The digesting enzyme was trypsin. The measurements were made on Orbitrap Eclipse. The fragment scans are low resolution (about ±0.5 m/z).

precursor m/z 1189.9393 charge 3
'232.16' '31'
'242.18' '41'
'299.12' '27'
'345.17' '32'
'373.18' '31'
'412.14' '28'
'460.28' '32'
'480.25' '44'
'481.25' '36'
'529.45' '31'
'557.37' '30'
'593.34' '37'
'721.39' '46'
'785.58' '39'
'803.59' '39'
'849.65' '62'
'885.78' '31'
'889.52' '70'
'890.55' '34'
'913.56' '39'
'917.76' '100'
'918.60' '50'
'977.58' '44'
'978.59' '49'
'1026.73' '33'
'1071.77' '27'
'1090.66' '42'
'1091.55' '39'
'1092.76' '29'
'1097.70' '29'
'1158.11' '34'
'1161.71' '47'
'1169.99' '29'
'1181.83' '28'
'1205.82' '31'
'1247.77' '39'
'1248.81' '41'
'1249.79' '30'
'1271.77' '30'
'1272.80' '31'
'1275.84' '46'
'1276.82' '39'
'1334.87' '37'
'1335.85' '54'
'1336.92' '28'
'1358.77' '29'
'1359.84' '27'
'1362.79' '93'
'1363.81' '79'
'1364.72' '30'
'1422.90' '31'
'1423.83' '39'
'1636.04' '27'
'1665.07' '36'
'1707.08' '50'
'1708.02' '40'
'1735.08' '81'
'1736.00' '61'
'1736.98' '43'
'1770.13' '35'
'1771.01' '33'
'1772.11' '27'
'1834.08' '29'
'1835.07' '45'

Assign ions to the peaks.
232.16: y2 +GR, 480.25: y4 +TM[Oxidation], 593.34: y5 +L, 721.39: y6 +Q, 849.65: y7 +Q, 977.58: y8 +Q, 1090.66: y9 +L, 1161.71: y10 +A, 1248.81: y11 +S, 1335.85: y12 +S, 1422.90: y13 +S, 1834.08: y18, 917.76: y18^2, 1026.73: y20^2 +FA, 242.18: b3 +GAL, 460.28: b5 +FA, 889.52: b9, 1275.84: b13, 1362.79: b14 +S, 1735.08: b18, 1636.04: a17, 529.45: b11^2 or b6-H2O, 890.55: b9 iso1, 1249.79: y11 iso1, 1276.82: b13 iso1, 1336.92: y12 iso1, 1363.81: b14 iso1, 1736.00: b18 iso1

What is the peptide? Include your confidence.
GALFASVSRPAFASPGFAPSGGLSSSALQQQLTM[Oxidation]GR
Probability: 0.99

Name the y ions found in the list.
y2, y4, y5, y6, y7, y8, y9, y10, y11, y12, y13, y18 and y20.

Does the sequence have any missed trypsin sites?
None present.